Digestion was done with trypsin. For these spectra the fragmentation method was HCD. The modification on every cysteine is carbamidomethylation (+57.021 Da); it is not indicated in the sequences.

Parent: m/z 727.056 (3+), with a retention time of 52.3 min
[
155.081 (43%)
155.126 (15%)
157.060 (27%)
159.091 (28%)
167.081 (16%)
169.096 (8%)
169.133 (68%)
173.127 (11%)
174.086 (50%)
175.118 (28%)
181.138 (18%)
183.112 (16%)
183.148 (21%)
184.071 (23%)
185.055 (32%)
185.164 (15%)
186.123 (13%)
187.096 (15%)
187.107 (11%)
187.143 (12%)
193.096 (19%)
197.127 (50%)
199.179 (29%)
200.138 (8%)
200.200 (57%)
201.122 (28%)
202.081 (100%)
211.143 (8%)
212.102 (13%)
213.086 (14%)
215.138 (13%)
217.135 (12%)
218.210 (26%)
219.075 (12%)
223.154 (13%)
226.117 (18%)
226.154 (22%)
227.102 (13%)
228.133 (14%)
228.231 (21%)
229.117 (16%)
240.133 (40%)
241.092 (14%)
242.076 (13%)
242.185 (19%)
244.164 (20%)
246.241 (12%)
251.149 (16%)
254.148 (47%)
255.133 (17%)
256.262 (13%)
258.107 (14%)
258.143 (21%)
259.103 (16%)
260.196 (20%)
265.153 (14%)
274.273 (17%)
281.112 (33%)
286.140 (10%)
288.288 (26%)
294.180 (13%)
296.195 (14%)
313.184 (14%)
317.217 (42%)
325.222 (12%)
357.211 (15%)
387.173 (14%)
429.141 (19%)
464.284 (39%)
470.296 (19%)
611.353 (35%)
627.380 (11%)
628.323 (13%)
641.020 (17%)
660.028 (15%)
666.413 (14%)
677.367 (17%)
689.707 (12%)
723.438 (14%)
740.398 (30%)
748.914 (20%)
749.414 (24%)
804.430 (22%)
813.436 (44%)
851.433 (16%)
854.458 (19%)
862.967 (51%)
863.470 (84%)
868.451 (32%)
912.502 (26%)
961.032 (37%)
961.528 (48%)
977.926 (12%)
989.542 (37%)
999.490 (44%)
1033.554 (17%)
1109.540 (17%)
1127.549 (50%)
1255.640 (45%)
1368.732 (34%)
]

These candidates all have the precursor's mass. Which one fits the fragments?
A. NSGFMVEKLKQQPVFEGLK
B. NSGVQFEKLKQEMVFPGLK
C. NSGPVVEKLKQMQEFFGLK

Answer: C

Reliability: 99%
Annotated peaks: 174.086 is a_2, 184.071 is b_2-H2O, 185.055 is b_2-NH3, 202.081 is b_2, 241.092 is b_3-H2O, 242.076 is b_3-NH3, 242.185 is y_2-H2O, 254.148 is internal-GPV, 259.103 is b_3, 260.196 is y_2, 296.195 is internal-PVV, 317.217 is y_3, 357.211 is internal-VEK, 464.284 is y_4, 470.296 is internal-VEKL, 611.353 is y_5, 628.323 is y_10++, 641.020 is y_16+++, 660.028 is y_17+++, 666.413 is internal-PVVEKL, 740.398 is y_6, 748.914 is y_12++, 749.414 is y_12++ M+1, 804.430 is y_13-H2O++, 813.436 is y_13++, 851.433 is y_7-NH3, 854.458 is y_14-NH3++, 862.967 is y_14++, 863.470 is y_14++ M+1, 868.451 is y_7, 912.502 is y_15++, 961.032 is y_16++, 961.528 is y_16++ M+1, 989.542 is y_17++, 999.490 is y_8, 1109.540 is y_9-H2O, 1127.549 is y_9, 1255.640 is y_10, 1368.732 is y_11